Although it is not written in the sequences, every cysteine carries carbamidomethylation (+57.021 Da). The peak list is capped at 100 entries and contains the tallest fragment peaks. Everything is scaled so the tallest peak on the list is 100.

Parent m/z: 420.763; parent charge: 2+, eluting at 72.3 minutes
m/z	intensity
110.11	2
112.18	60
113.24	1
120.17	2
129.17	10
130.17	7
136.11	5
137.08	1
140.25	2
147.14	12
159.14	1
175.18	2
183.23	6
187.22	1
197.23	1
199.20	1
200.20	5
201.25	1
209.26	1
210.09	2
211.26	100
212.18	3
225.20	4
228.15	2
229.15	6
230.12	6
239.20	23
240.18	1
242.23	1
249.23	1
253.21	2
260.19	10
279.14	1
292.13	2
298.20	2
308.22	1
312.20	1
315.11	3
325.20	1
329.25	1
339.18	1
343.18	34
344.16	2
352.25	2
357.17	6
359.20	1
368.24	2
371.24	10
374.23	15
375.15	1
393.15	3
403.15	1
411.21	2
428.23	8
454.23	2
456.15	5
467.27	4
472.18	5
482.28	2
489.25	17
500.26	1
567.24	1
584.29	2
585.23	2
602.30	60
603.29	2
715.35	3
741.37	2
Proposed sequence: (+26.02)-VIIDNLK (fair)
Interpreted peaks: 147.14 -> y1 | 260.19 -> y2 | 374.23 -> y3 | 489.25 -> y4 | 602.30 -> y5 | 715.35 -> y6 | 239.20 -> b2 | 352.25 -> b3 | 467.27 -> b4 | 129.17 -> y1-H2O | 357.17 -> y3-NH3 | 472.18 -> y4-NH3 | 584.29 -> y5-H2O | 585.23 -> y5-NH3 | 211.26 -> a2 | 375.15 -> y3 isotope | 603.29 -> y5 isotope

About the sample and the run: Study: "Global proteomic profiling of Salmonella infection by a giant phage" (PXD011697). Organism(s): Salmonella phage SPN3US. The sample: material: cells; medium: M9CA medium with glucose. The peptides result from digestion with trypsin. These spectra were measured on Orbitrap Fusion Lumos. Low-resolution MS/MS; allow 0.5 m/z on fragment masses.